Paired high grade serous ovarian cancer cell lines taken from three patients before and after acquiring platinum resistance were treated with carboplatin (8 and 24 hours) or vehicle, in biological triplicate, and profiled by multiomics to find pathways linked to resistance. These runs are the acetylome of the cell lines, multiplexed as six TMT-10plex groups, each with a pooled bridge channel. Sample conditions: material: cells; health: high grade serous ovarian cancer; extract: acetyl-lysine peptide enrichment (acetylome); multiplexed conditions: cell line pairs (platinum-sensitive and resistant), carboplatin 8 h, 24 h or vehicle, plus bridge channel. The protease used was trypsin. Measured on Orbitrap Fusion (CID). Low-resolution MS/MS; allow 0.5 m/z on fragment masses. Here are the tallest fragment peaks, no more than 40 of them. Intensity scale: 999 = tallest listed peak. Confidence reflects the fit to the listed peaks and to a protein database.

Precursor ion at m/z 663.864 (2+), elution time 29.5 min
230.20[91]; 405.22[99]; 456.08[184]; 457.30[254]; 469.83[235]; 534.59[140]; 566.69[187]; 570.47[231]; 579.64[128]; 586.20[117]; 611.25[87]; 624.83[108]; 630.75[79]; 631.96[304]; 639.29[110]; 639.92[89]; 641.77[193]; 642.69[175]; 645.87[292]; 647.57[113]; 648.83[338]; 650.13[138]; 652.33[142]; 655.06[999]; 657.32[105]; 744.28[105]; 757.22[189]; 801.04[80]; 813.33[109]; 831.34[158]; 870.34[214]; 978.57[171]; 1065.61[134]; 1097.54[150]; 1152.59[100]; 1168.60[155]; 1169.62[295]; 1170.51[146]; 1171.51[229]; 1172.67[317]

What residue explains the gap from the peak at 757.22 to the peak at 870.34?
Gap: 113.12 | Match: leucine or isoleucine (L/I) | Residue mass: 113.08

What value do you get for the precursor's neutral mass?
Subtract 1.00728 from the m/z and multiply the result by 2: 1325.713 Da.

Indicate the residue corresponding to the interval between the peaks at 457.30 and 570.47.
Taking the difference yields 113.17, in agreement with leucine or isoleucine (L/I), residue mass 113.08.

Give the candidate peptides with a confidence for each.
(+229.16)-GK(+42.01)LSSSFSSR, 99%

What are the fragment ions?
b2 457.30, b3 570.47, b4-H2O 639.29, y6-H2O 652.33, parent-H2O^2+ 655.06, b4 657.32, b5 744.28, y7 757.22, b6-H2O 813.33, b6 831.34, y8 870.34, b7 978.57, b8 1065.61, b9 1152.59

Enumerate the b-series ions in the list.
b2, b3, b4, b5, b6, b7, b8 and b9.

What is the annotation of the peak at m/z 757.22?
At m/z 757.22: y7, corresponding to the last 7 residues (SSSFSSR), charge 1+.